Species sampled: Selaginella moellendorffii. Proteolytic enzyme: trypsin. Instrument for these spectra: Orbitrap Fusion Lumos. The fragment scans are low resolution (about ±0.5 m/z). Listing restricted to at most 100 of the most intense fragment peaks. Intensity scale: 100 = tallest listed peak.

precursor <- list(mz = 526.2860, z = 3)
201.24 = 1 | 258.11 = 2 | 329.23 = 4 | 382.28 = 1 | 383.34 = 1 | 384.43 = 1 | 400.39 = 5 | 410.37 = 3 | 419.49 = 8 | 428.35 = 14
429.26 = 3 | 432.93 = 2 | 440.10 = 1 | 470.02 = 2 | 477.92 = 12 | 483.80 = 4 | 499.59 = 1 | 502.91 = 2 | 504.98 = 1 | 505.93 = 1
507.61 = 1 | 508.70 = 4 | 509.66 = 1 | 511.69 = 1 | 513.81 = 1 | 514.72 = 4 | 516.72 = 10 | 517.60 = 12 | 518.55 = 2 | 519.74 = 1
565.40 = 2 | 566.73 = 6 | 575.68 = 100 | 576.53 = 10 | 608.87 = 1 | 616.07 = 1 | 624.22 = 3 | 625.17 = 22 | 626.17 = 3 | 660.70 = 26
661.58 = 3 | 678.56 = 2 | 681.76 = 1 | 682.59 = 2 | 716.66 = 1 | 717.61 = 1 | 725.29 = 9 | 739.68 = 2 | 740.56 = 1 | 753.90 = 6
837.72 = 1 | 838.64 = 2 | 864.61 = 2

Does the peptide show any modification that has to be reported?
No reportable modification.

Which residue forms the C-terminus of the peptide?
Arginine, symbol R.

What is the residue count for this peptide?
15 residues long.

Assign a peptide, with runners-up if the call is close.
- AGEAVPLSIDHKPSR (confidence 99%)

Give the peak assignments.
b3	258.11
b4	329.23
b5-H2O	410.37
b9++	419.49
b5	428.35
b5 13C	429.26
y13+++	483.80
y10++	575.68
y5	624.22
y11++	625.17
y12++	660.70
b8 or y13++	725.29
b9	838.64